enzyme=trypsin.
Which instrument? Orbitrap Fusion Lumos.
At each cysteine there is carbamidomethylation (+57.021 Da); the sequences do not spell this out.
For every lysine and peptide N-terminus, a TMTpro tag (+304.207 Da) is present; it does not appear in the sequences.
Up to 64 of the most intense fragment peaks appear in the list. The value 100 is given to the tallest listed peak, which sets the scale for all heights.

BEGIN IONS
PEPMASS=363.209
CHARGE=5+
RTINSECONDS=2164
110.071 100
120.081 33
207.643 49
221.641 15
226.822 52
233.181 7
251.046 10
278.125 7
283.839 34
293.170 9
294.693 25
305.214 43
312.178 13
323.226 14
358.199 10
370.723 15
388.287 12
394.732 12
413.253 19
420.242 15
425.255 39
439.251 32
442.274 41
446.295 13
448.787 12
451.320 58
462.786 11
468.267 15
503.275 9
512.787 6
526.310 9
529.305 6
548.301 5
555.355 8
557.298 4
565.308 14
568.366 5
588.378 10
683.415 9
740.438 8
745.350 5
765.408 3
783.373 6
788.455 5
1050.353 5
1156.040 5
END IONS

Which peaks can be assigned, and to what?
451.320 -> y1 +K | 588.378 -> y2 +H | 294.693 -> y2^2 | 788.455 -> y4 +AE | 394.732 -> y4^2 | 468.267 -> y5^2 +F | 358.199 -> y6^3 +H | 565.308 -> y7^2 +G | 442.274 -> b1 +H | 221.641 -> b1^2 | 555.355 -> b2 +L | 683.415 -> b3 +Q | 740.438 -> b4 +G | 370.723 -> b4^2 | 439.251 -> b5^2 +H | 293.170 -> b5^3 | 512.787 -> b6^2 +F | 548.301 -> b7^2 +A | 110.071 -> imm. H | 120.081 -> imm. F | 305.214 -> tag ion

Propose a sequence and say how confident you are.
HLQGHFAEHK (prob. 99%)

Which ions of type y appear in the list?
y1, y2, y4, y5, y6 and y7.

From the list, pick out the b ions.
b1, b2, b3, b4, b5, b6 and b7.

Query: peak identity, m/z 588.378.
m/z 588.378 is assigned as y2, that is, the last 2 residues (HK), charge 1+.